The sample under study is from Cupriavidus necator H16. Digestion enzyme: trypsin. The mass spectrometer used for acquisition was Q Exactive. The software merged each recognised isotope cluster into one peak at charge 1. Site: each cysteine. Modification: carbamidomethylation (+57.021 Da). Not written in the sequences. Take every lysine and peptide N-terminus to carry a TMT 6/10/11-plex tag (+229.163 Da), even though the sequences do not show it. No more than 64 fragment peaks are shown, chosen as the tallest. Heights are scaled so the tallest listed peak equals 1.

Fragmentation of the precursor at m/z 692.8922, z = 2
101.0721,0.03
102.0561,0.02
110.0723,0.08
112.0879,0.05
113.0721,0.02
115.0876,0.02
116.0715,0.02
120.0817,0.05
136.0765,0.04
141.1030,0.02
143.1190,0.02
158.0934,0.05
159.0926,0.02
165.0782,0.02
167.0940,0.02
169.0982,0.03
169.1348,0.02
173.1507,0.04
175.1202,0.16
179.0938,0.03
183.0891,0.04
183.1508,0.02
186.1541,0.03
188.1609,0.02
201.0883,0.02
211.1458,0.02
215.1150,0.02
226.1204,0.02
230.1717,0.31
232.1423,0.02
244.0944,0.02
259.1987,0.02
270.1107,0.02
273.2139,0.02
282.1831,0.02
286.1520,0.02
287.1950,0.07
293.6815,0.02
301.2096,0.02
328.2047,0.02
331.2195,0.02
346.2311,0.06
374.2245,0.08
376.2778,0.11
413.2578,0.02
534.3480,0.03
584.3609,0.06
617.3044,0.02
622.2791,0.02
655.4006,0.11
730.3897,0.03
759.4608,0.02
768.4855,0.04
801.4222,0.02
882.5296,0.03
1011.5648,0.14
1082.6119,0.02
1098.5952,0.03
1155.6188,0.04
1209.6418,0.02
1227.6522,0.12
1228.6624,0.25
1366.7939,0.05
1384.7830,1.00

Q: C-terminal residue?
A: R (arginine).

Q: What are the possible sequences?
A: GSPLALGGEAAGR
Estimated probability: 0.99

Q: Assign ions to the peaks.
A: {"imm(E)": 102.0561, "imm(R-NH3)": 112.0879, "y1-NH3+": 158.0934, "y1+": 175.1202, "y2-NH3+": 215.1150, "whole tag": 230.1717, "y2+": 232.1423, "internal GGE": 244.0944, "a1+": 259.1987, "internal PLA": 282.1831, "y3-NH3+": 286.1520, "b1+": 287.1950, "a2+": 346.2311, "b2+": 374.2245, "b4+": 584.3609, "y7+": 617.3044, "b5+": 655.4006, "y8+": 730.3897, "b6+": 768.4855, "y9+": 801.4222, "b8+": 882.5296, "b9+": 1011.5648, "b10+": 1082.6119, "y12+": 1098.5952, "prec+": 1384.7830}

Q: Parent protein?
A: fructose-bisphosphatase (PHG027, Q7WXT9), residues 49 to 61.

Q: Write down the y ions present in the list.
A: y1, y2, y7, y8, y9 and y12.

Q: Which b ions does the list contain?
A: b1, b2, b4, b5, b6, b8, b9 and b10.

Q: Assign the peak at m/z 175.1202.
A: You are looking at y1+ at m/z 175.1202, which corresponds to the last residue (R), charge 1+.